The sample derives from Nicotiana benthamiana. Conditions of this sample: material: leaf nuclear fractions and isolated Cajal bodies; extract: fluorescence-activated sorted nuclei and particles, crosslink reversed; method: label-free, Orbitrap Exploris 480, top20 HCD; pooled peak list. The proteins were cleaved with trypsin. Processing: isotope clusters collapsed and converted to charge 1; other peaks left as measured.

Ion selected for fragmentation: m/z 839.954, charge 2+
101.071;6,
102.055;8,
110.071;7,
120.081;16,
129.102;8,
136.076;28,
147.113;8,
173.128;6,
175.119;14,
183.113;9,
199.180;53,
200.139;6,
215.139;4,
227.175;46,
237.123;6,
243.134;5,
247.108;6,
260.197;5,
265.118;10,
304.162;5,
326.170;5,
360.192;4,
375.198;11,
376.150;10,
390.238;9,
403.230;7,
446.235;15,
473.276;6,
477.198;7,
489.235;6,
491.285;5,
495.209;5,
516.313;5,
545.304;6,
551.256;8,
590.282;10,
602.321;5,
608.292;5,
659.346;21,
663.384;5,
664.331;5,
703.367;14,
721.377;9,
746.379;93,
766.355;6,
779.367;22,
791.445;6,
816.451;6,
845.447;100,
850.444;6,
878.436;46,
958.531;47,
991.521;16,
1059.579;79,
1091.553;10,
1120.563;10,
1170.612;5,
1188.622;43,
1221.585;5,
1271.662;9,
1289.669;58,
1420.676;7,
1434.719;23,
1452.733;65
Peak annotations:
  175.119 y1
  304.162 y2
  375.198 y3
  446.235 y4
  545.304 y5
  659.346 y6
  746.379 y7
  845.447 y8
  958.531 y9
  1059.579 y10
  1188.622 y11
  1289.669 y12
  1452.733 y13
  227.175 b2
  390.238 b3
  491.285 b4
  721.377 b6
  1170.612 y11-H2O
  1271.662 y12-H2O
  1434.719 y13-H2O
  473.276 b4-H2O
  602.321 b5-H2O
  703.367 b6-H2O
  816.451 b7-H2O
  199.180 a2
  215.139 int TL
  237.123 int YT-CO
  247.108 int YT-H2O
  265.118 int YT
  495.209 int YTET
  102.055 imm. E
  136.076 imm. Y
Putative IDs:
1) IIYTETLVSNVAAER, 0.99
Calculated monoisotopic mass: 1677.8938 Da
Share of listed intensity explained: 74%
Cleavages seen: 13 of 14
Residues the ladder does not order: none